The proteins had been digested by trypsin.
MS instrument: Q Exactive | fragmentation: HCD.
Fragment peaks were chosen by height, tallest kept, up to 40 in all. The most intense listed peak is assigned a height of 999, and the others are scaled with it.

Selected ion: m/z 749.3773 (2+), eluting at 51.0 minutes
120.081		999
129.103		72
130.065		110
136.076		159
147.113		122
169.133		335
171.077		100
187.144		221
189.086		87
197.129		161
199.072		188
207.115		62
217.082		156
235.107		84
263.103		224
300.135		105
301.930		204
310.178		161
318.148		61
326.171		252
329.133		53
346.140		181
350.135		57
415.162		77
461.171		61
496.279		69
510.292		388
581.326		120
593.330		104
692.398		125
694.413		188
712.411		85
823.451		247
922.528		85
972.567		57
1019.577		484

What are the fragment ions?
- immonium F, 120.081
- y1-H2O, 129.103
- immonium Y, 136.076
- y1, 147.113
- internal PV-CO, 169.133
- a2, 189.086
- internal PV, 197.129
- b2-H2O, 199.072
- internal SF-CO, 207.115
- b2, 217.082
- internal SF, 235.107
- internal FD, 263.103
- y2, 310.178
- internal PVE, 326.171
- b3-H2O, 346.140
- internal SFD, 350.135
- b4-H2O, 461.171
- y4, 510.292
- y5, 581.326
- y6, 694.413
- y7, 823.451
- y8, 922.528
- y9, 1019.577

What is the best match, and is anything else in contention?
ESFDPVEIATVYK
Posterior probability: 0.99
Alternatives: nothing close

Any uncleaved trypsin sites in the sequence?
No missed sites.

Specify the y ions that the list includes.
y1, y2, y4, y5, y6, y7, y8 and y9.